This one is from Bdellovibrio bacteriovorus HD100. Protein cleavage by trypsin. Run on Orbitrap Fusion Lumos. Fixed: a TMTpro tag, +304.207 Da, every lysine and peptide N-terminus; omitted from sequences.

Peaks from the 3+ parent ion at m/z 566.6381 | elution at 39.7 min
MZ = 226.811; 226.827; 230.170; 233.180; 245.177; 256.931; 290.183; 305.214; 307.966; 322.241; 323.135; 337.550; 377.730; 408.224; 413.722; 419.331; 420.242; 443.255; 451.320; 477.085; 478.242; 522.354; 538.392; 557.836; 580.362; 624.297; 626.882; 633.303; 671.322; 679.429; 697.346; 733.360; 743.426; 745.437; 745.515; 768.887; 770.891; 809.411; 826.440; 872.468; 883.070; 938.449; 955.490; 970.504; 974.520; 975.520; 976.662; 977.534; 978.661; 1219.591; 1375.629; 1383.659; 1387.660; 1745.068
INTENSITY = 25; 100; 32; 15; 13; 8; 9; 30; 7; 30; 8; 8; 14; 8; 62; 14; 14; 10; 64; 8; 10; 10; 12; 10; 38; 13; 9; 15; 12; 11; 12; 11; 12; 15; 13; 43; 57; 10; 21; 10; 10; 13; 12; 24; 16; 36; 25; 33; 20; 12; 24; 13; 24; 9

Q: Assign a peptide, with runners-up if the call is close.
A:
  RSYDEYEK | secure

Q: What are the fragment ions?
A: 451.320 y1, 580.362 y2, 743.426 y3, 872.468 y4, 826.440 b4, 413.722 b4 2+, 478.242 b5 2+, 624.297 b7 2+, 1219.591 y7-H2O, 809.411 b4-NH3, 938.449 b5-NH3, 305.214 cleaved tag

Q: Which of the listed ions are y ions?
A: y1, y2, y3 and y4.

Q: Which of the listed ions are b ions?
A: b4, b5 and b7.

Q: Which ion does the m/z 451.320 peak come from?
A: At m/z 451.320 the ion is y1, which denotes the last residue (K), charge 1+.